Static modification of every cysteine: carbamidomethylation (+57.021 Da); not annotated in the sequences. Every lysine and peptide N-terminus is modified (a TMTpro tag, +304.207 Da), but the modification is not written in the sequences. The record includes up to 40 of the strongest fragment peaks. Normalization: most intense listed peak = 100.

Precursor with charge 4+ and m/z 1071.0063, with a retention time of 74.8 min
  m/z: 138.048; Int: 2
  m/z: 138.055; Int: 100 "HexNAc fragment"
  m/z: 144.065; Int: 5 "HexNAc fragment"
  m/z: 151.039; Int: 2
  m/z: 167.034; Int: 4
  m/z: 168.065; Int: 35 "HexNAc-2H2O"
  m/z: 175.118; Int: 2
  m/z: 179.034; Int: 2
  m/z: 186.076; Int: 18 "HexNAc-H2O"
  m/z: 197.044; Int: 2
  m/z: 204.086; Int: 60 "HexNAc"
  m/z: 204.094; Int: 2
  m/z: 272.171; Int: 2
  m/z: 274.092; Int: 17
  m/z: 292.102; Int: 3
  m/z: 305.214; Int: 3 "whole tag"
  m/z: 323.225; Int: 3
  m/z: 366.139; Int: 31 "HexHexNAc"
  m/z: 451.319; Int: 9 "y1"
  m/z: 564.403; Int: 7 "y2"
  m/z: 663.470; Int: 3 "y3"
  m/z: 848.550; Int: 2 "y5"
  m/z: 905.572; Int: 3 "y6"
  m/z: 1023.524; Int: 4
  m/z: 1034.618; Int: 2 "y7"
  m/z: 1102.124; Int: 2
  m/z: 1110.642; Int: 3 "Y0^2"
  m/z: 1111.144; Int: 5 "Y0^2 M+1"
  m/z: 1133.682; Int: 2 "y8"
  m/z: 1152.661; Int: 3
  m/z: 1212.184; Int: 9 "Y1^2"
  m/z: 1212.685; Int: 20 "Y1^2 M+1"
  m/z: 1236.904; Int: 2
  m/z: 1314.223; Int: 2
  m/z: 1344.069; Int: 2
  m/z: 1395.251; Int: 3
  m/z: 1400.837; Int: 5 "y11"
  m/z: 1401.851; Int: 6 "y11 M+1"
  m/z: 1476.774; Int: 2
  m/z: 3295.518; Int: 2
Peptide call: ANTTQPGIVEGGQVLK carrying about 2061 Da of N-glycan of unsettled composition - 90%
Measured neutral mass: 4279.996 Da

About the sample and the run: The sample was obtained from Homo sapiens. Digested with trypsin. Data were collected with HCD fragmentation on Orbitrap Exploris 480.